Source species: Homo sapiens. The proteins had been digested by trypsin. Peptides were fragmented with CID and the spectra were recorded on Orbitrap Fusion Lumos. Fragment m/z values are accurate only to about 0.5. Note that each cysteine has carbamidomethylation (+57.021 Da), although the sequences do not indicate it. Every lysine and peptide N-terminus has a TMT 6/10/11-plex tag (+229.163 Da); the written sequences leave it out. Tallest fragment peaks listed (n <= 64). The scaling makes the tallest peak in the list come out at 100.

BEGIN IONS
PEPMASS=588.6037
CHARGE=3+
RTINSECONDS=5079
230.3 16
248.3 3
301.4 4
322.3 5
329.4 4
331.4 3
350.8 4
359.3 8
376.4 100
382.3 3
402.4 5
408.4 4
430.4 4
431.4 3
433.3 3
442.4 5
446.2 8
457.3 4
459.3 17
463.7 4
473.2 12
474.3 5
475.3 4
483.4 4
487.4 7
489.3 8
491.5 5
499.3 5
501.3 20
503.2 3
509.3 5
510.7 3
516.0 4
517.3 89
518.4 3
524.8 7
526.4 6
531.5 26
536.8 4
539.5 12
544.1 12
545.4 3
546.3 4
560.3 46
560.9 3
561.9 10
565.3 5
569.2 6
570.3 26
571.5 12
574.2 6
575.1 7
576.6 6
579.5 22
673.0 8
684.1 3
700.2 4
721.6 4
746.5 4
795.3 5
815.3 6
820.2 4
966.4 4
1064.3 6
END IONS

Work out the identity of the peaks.
459.3,y3 +HFR
230.3,y3²⁺
700.2,y5 +IQ
350.8,y5²⁺
815.3,y6 +D
408.4,y6²⁺
473.2,y7²⁺ +E
546.3,y8²⁺ +F
544.1,b2 +S(ph)F
820.2,b4 +EF
1064.3,b6 +ED
795.3,b10²⁺
570.3,y4-NH3
446.2,b2-H3PO4
575.1,b3-H3PO4
966.4,b6-H3PO4
746.5,b10-H3PO4²⁺
673.0,b3 or b9-H3PO4²⁺
571.5,y4-NH3 M+1

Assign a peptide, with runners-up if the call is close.
S(ph)FEFEDIQHFR
Posterior probability: 0.99